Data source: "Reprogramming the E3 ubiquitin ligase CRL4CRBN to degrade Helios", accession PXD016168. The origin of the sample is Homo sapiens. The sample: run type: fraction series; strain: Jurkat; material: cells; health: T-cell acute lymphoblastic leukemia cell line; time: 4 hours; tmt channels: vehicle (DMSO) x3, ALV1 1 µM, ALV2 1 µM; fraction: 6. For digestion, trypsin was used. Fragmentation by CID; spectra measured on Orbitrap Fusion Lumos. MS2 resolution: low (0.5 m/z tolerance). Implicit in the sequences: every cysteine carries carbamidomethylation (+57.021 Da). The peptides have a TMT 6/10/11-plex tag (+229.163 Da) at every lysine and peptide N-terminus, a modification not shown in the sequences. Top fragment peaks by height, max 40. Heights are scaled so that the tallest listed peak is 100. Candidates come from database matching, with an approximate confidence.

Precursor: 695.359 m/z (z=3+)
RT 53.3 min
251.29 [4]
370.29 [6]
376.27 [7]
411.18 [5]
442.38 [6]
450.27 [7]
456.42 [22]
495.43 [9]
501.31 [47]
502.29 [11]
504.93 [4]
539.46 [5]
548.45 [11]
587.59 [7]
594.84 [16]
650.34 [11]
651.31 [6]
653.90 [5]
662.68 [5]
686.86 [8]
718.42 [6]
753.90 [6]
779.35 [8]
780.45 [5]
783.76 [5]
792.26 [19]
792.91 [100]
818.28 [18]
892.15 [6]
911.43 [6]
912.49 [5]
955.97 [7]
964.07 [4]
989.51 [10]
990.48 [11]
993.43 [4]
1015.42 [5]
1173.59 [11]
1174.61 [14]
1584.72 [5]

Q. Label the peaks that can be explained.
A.
  450.27 y(3) +FQR
  650.34 y(5) +AE
  779.35 y(6) +E
  989.51 y(8) +PL
  495.43 y(8) 2+
  1173.59 y(10) +PS
  792.26 y(14) 2+
  501.31 b(2) +RD
  251.29 b(2) 2+
  911.43 b(6)
  456.42 b(6) 2+
  504.93 b(7) 2+ +P
  548.45 b(8) 2+ +S
  818.28 b(13) 2+
  955.97 b(15) 2+ +FQ
  990.48 b(7)-H2O
  1174.61 b(9)-H2O
  502.29 b(2) M+1
  651.31 y(5) M+1

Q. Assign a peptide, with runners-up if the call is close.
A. RDPPSEPSPLEAEFQR (confidence 99%)

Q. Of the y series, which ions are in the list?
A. y3, y5, y6, y8, y10 and y14.

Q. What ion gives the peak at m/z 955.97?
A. The annotation at m/z 955.97 is b(15) 2+, which stands for the first 15 residues (RDPPSEPSPLEAEFQ), charge 2+.

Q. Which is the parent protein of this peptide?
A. Receptor-type tyrosine-protein phosphatase C (PTPRC, P08575), residues 935 to 950.